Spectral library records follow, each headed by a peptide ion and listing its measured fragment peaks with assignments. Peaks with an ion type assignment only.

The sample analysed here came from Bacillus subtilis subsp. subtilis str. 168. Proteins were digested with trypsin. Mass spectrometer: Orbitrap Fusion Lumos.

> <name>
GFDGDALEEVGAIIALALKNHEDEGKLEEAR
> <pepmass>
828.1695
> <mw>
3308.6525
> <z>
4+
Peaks
(120.081, 3266) [imm(F)]
(175.119, 897) [y1]
(177.102, 9549) [a2]
(205.097, 3460) [b2]
(243.134, 1051) [internal-LE]
(244.092, 969) [internal-GDA]
(246.156, 1026) [y2]
(288.082, 1407) [internal-DGD]
(320.124, 3016) [b3]
(359.120, 973) [internal-DGDA]
(474.162, 1142) [b5-H2O]
(492.173, 1808) [b5]
(563.209, 1240) [b6]
(676.294, 1773) [b7]
(759.744, 2982) [y21 3+]
(792.768, 2148) [y22 3+]
(813.919, 1075) [y30 4+]
(823.668, 2309) [prec-H2O 4+]
(823.919, 5874) [prec-NH3 4+]
(824.169, 3217) [prec-NH3 4+ M+1]
(834.422, 1209) [y14 2+]
(835.781, 3318) [y23 3+]
(869.939, 1895) [y15 2+]
(878.796, 10000) [y24 3+]
(916.490, 6914) [y25 3+]
(926.481, 2330) [y16 2+]
(931.483, 840) [y8]
(940.169, 3472) [y26 3+]
(962.000, 3816) [y17 2+]
(978.512, 1256) [y27 3+]
(997.520, 3460) [y28 3+]
(1018.542, 3992) [y18 2+]
(1035.861, 6830) [y29 3+]
(1075.083, 1532) [y19 2+]
(1110.609, 1066) [y20 2+]
(1111.104, 2319) [y20 2+ M+1]
(1139.113, 5676) [y21 2+]
(1188.646, 2573) [y22 2+]
(1253.170, 1947) [y23 2+]
(1317.688, 1568) [y24 2+]
(1318.190, 3051) [y24 2+ M+1]
END
Probability correct: 0.99